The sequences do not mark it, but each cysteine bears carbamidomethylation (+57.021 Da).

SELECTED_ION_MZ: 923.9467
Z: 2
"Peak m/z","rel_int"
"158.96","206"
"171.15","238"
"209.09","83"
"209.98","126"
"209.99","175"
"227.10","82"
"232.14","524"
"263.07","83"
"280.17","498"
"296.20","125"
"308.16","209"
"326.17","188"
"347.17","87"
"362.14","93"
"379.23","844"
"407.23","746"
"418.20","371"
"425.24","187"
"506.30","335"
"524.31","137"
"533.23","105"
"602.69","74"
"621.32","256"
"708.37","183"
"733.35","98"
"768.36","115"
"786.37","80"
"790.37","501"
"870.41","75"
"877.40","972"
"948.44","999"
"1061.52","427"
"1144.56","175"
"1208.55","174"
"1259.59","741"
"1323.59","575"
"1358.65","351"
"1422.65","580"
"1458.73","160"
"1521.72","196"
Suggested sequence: EPVVVDM(+15.99)LASGSIDAN(+0.98)GR (0.99)
PTMs: oxidation on M7 and deamidation on N16; Elemental formula: C76H127N21O30S; Precursor error: +0.5 ppm; Intensity explained: 79%; Backbone bonds with an ion: 14 of 17; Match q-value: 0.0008; From protein: Uncharacterized protein (NCAV_1290, A0A2K5AS50); Residues: 467-484; Taxon: Candidatus Nitrosocaldus; Order not shown by the fragments: E1-P2, S12-I13, G17-R18
Assigned peaks: 232.14 y(2), 347.17 y(3), 418.20 y(4), 533.23 y(5), 733.35 y(7), 790.37 y(8), 877.40 y(9), 948.44 y(10), 1061.52 y(11), 1208.55 y(12), 1323.59 y(13), 1422.65 y(14), 1521.72 y(15), 227.10 b(2), 326.17 b(3), 425.24 b(4), 524.31 b(5), 786.37 b(7), 1144.56 y(12)-CH4SO, 1259.59 y(13)-CH4SO, 1358.65 y(14)-CH4SO, 209.09 b(2)-H2O, 308.16 b(3)-H2O, 407.23 b(4)-H2O, 506.30 b(5)-H2O, 621.32 b(6)-H2O, 768.36 b(7)-H2O, 263.07 internal DM(+15.99), 296.20 internal PVV, 362.14 internal VDM(+15.99)

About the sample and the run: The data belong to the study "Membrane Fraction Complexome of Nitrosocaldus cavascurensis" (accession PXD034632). Sample from Candidatus Nitrosocaldus cavascurensis. Sample details: material: cell membrane fraction; medium: freshwater medium with 1 mM ammonium chloride and 1 mM pyruvate; setting: bioreactor batch culture at 68 °C, pH 7.0; extract: n-dodecyl-beta-D-maltoside solubilized membrane proteins, blue-native PAGE gel bands. The protease here was trypsin. Acquisition was done on Q Exactive HF. Multiply charged fragments may be listed at their singly charged m/z, since the data were charge-deconvoluted.